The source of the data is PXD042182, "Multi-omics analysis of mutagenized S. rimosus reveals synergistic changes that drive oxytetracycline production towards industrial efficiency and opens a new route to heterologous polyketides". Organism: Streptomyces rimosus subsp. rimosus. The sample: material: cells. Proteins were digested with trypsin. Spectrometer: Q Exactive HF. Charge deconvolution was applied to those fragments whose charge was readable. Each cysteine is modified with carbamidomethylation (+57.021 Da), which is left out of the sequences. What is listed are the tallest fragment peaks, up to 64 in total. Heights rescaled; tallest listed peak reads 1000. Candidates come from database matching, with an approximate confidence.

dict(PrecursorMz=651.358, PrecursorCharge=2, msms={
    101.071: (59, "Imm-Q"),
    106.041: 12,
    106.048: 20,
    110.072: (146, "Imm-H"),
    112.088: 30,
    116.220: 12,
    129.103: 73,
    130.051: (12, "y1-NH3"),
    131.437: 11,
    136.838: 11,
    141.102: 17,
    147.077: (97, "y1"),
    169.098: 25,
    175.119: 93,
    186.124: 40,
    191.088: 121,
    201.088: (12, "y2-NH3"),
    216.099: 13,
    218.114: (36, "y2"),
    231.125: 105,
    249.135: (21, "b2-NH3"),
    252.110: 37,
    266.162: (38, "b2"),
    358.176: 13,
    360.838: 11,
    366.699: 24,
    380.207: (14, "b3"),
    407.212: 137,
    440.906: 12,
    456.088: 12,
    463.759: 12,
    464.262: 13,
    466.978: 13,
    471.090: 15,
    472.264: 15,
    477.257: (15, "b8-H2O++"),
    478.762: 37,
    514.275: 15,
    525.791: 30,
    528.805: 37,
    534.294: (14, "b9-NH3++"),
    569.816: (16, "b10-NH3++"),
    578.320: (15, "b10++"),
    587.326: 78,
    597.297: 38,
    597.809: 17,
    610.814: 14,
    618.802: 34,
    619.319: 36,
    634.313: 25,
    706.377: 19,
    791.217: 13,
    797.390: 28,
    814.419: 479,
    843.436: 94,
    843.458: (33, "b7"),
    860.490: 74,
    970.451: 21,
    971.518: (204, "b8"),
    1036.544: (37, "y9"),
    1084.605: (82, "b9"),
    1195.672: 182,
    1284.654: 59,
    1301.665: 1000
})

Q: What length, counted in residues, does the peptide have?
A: Peptide length = 11 residues.

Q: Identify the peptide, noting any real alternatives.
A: KHNLVNHQLAQ
Chance of being right: 99%

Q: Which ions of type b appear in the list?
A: b2, b3, b7, b8, b9 and b10.

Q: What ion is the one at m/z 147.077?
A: mz=147.077; ion=y1; description=the last residue (Q), charge 1+

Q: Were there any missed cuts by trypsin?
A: The peptide has 1, after K1.